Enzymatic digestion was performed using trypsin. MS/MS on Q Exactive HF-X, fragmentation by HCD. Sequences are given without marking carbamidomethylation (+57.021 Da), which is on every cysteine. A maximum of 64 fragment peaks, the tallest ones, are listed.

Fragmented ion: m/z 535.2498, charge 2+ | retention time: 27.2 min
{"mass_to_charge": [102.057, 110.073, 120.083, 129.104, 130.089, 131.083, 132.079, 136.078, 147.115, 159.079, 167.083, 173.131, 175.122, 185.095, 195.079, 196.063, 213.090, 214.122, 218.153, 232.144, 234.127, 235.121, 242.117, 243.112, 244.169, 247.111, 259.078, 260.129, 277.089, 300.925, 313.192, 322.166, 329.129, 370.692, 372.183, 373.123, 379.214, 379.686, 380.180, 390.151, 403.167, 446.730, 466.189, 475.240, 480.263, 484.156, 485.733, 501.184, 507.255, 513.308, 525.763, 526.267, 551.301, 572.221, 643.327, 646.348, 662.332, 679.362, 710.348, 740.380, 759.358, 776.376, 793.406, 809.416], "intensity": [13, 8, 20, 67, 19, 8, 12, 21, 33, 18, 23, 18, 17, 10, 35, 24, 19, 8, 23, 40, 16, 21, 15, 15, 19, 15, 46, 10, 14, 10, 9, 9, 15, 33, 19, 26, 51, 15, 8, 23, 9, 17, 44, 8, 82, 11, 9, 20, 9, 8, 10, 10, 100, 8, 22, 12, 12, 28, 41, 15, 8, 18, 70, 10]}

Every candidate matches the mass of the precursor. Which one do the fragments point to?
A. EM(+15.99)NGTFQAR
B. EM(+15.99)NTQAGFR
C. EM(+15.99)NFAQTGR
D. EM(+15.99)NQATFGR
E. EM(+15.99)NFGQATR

Option D, EM(+15.99)NQATFGR. Matches (b and y ions) = 4 for A, 5 for B, 5 for C, 8 for D and 4 for E.

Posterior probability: 0.99
Fragment matches:
mz,ion
102.057,a1+
120.083,immonium F
175.122,y1+
213.090,b2-CH4SO+
232.144,y2+
243.112,int(NQ)
259.078,b2-H2O+
277.089,b2+
373.123,b3-H2O+
379.214,y3+
390.151,int(M(+15.99)NQ)
480.263,y4+
501.184,b4-H2O+
551.301,y5+
572.221,b5-H2O+
662.332,y6-NH3+
679.362,y6+
776.376,y7-NH3+
793.406,y7+